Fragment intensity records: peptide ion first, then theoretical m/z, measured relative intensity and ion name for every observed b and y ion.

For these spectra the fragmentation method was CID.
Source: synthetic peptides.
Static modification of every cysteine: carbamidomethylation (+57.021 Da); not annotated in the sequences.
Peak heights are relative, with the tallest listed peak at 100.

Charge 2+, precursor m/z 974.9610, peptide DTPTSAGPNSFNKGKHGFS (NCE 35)
1) 310.140 ... 1 <y3>
2) 314.135 ... 1 <b3>
3) 415.182 ... 1 <b4>
4) 447.199 ... 17 <y4>
5) 502.214 ... 1 <b5>
6) 511.264 ... 1 <y9²⁺>
7) 573.251 ... 1 <b6>
8) 575.294 ... 2 <y5>
9) 630.273 ... 2 <b7>
10) 632.315 ... 9 <y6>
11) 659.307 ... 1 <b13²⁺>
12) 660.328 ... 3 <y12²⁺>
13) 688.839 ... 6 <y13²⁺>
14) 724.357 ... 5 <y14²⁺>
15) 727.326 ... 1 <b8>
16) 751.865 ... 1 <b15²⁺>
17) 760.410 ... 6 <y7>
18) 767.873 ... 10 <y15²⁺>
19) 818.397 ... 3 <y16²⁺>
20) 820.395 ... 4 <b16²⁺>
21) 841.369 ... 3 <b9>
22) 848.906 ... 12 <b17²⁺>
23) 866.924 ... 66 <y17²⁺>
24) 874.453 ... 7 <y8>
25) 917.448 ... 100 <y18²⁺>
26) 922.440 ... 35 <b18²⁺>
27) 928.401 ... 1 <b10>
28) 1021.521 ... 4 <y9>
29) 1075.469 ... 1 <b11>
30) 1108.553 ... 5 <y10>
31) 1189.512 ... 2 <b12>
32) 1222.596 ... 1 <y11>
33) 1317.607 ... 2 <b13>
34) 1319.649 ... 12 <y12>
35) 1374.628 ... 2 <b14>
36) 1376.671 ... 20 <y13>
37) 1447.708 ... 5 <y14>
38) 1502.723 ... 17 <b15>
39) 1534.740 ... 2 <y15>
40) 1635.787 ... 1 <y16>
41) 1639.782 ... 1 <b16>
42) 1732.840 ... 1 <y17>
43) 1833.888 ... 1 <y18>
44) 1843.872 ... 1 <b18>

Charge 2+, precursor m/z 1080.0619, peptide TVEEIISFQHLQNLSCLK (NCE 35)
1) 330.166 ... 2 <b3>
2) 420.228 ... 9 <y3>
3) 459.209 ... 15 <b4>
4) 507.260 ... 27 <y4>
5) 556.798 ... 2 <y9²⁺>
6) 572.293 ... 14 <b5>
7) 592.801 ... 1 <b10²⁺>
8) 620.344 ... 12 <y5>
9) 649.343 ... 2 <b11²⁺>
10) 685.377 ... 9 <b6>
11) 694.361 ... 3 <y11²⁺>
12) 713.372 ... 2 <b12²⁺>
13) 734.387 ... 32 <y6>
14) 737.877 ... 8 <y12²⁺>
15) 770.394 ... 8 <b13²⁺>
16) 772.409 ... 5 <b7>
17) 794.419 ... 14 <y13²⁺>
18) 826.936 ... 2 <b14²⁺>
19) 850.961 ... 19 <y14²⁺>
20) 862.445 ... 32 <y7>
21) 870.452 ... 2 <b15²⁺>
22) 915.483 ... 16 <y15²⁺>
23) 919.477 ... 5 <b8>
24) 950.467 ... 5 <b16²⁺>
25) 975.529 ... 40 <y8>
26) 980.004 ... 26 <y16²⁺>
27) 1007.009 ... 5 <b17²⁺>
28) 1029.538 ... 7 <y17²⁺>
29) 1047.536 ... 9 <b9>
30) 1112.588 ... 69 <y9>
31) 1184.595 ... 19 <b10>
32) 1240.647 ... 41 <y10>
33) 1297.679 ... 31 <b11>
34) 1387.715 ... 39 <y11>
35) 1425.737 ... 30 <b12>
36) 1474.747 ... 100 <y12>
37) 1539.780 ... 12 <b13>
38) 1587.831 ... 36 <y13>
39) 1652.864 ... 26 <b14>
40) 1700.915 ... 3 <y14>
41) 1739.896 ... 8 <b15>
42) 1829.958 ... 1 <y15>
43) 1899.927 ... 2 <b16>
44) 1959.000 ... 1 <y16>

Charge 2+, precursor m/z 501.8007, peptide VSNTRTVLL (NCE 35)
1) 187.108 ... 10 <b2>
2) 245.186 ... 47 <y2>
3) 301.151 ... 2 <b3>
4) 301.205 ... 2 <y5²⁺>
5) 330.177 ... 1 <b6²⁺>
6) 344.254 ... 2 <y3>
7) 379.711 ... 6 <b7²⁺>
8) 402.198 ... 2 <b4>
9) 408.751 ... 5 <y7²⁺>
10) 436.253 ... 100 <b8²⁺>
11) 445.302 ... 14 <y4>
12) 452.267 ... 5 <y8²⁺>
13) 558.299 ... 8 <b5>
14) 601.403 ... 7 <y5>
15) 659.347 ... 9 <b6>
16) 702.451 ... 12 <y6>
17) 758.416 ... 83 <b7>
18) 816.494 ... 35 <y7>
19) 871.500 ... 30 <b8>
20) 903.526 ... 12 <y8>

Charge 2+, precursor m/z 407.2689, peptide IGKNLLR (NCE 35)
1) 171.113 ... 6 <b2>
2) 175.119 ... 19 <y1>
3) 258.169 ... 1 <y4²⁺>
4) 288.203 ... 16 <y2>
5) 299.208 ... 9 <b3>
6) 322.216 ... 64 <y5²⁺>
7) 350.727 ... 99 <y6²⁺>
8) 401.287 ... 18 <y3>
9) 413.251 ... 5 <b4>
10) 515.330 ... 100 <y4>
11) 526.335 ... 5 <b5>
12) 639.419 ... 14 <b6>
13) 643.425 ... 19 <y5>
14) 700.446 ... 45 <y6>

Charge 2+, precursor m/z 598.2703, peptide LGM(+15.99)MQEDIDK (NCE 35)
1) 171.113 ... 1 <b2>
2) 262.140 ... 32 <y2>
3) 310.150 ... 1 <y5²⁺>
4) 318.148 ... 4 <b3>
5) 374.180 ... 1 <y6²⁺>
6) 375.224 ... 35 <y3>
7) 439.700 ... 4 <y7²⁺>
8) 449.189 ... 16 <b4>
9) 490.251 ... 38 <y4>
10) 513.218 ... 100 <y8²⁺>
11) 541.728 ... 47 <y9²⁺>
12) 577.247 ... 15 <b5>
13) 619.293 ... 33 <y5>
14) 706.290 ... 11 <b6>
15) 747.352 ... 56 <y6>
16) 821.317 ... 38 <b7>
17) 878.392 ... 4 <y7>
18) 934.401 ... 26 <b8>
19) 1025.428 ... 15 <y8>
20) 1049.428 ... 29 <b9>
21) 1082.449 ... 41 <y9>